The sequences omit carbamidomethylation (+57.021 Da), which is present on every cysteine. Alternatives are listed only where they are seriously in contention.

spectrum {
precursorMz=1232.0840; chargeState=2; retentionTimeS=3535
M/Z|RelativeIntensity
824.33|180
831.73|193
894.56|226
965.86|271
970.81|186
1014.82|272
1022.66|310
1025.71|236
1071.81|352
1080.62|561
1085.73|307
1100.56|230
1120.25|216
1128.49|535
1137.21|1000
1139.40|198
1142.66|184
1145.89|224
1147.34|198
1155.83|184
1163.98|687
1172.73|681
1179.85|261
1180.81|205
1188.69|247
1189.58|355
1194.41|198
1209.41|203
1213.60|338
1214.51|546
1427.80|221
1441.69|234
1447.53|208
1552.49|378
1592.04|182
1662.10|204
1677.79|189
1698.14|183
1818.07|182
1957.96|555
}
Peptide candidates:
* NEVANEENNQDALQKLFSDIAT - almost certain, 99%
Modified residues: none
Bonds covered: 9 of 21
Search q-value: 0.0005
From protein: Large ribosomal subunit protein bL17 (rplQ, P20277)
Cleavage: one end was not made by the enzyme
Residues whose order the peaks leave open: N1-A4, N5-E7, N8-Q10, D11-L13, K15-F17, S18-D19
Peak identities: 1137.21 b20²⁺, 1172.73 b21²⁺, 1080.62 b19²⁺, 1957.96 b17, 1022.66 y9, 1188.69 y11-H2O, 1025.71 y18²⁺, 1441.69 b13, 894.56 y8, 1677.79 y15, 1142.66 b10

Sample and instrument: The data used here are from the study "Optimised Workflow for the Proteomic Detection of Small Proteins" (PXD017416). The sample material stems from Bacillus subtilis subsp. subtilis str. 168. Sample conditions: strain: 168 trp+; material: cells (intracellular proteins); extract: Arg-C digest; method: LTQ Orbitrap Elite, CID. Note that fragmentation was by CID. The fragment scans are low resolution (about ±0.5 m/z).